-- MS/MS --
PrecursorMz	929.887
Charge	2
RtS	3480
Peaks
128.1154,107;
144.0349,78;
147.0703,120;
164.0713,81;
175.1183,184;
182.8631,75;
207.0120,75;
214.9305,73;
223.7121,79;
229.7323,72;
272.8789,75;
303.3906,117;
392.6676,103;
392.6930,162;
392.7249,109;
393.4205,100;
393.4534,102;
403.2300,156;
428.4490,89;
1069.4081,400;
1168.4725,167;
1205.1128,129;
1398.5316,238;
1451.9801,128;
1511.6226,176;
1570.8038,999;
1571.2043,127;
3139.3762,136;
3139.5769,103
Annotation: 175.1183 (y1 +R) | 403.2300 (y3 +EV) | 1069.4081 (y8) | 1168.4725 (y9 +V) | 1398.5316 (y11 +DD) | 1511.6226 (y12 +L)
Top candidate: VTM(ox)LDDVC(cam)MEMDEVR
Est. probability: 0.90
Calculated monoisotopic mass: 1857.7617 Da; Share of listed intensity explained: 29%; Bonds covered: 6 of 14; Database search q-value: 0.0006; Order not fixed by the main ion series: V1-M3, C8-D12, E13-V14

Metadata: The biological material was derived from Schistosoma mansoni. Protease for the digest: trypsin. The instrument was Q Exactive HF.